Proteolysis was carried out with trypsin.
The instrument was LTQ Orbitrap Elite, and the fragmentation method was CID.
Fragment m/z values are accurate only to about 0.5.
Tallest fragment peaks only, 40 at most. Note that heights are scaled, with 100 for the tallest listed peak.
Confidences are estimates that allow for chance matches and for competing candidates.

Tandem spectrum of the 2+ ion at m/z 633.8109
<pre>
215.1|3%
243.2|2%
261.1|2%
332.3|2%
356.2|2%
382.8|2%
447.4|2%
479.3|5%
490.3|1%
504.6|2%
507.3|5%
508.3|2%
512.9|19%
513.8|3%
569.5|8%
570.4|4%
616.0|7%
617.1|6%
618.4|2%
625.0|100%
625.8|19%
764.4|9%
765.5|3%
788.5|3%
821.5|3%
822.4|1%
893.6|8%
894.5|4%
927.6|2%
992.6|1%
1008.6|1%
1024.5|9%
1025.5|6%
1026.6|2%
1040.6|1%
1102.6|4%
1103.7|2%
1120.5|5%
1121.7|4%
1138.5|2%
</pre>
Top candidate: EIMEERFGQK
ID confidence: 99%
Modified residues: none; Monoisotopic mass: 1265.6074 Da; Precursor mass error: -0.1 ppm; Intensity explained: 71%; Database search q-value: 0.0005; Source protein: Methylcytosine dioxygenase TET2 (TET2, Q6N021); Location: 1162-1171; Taxon: Homo sapiens; Residues whose order the peaks leave open: E5-R6, G8-K10
Peak identities: {"a(2)": 215.1, "b(2)": 243.2, "y(3)": 332.3, "b(3)-H2O": 356.2, "y(4)": 479.3, "y(8)^2": 512.9, "y(9)^2": 569.5, "y(5)-NH3": 618.4, "precursor-H2O^2": 625.0, "y(6)": 764.4, "y(6) 13C": 765.5, "b(6)": 788.5, "y(7)": 893.6, "y(7) 13C": 894.5, "y(8)": 1024.5, "y(8) 13C": 1025.5, "b(9)-H2O": 1102.6, "b(9)-H2O 13C": 1103.7}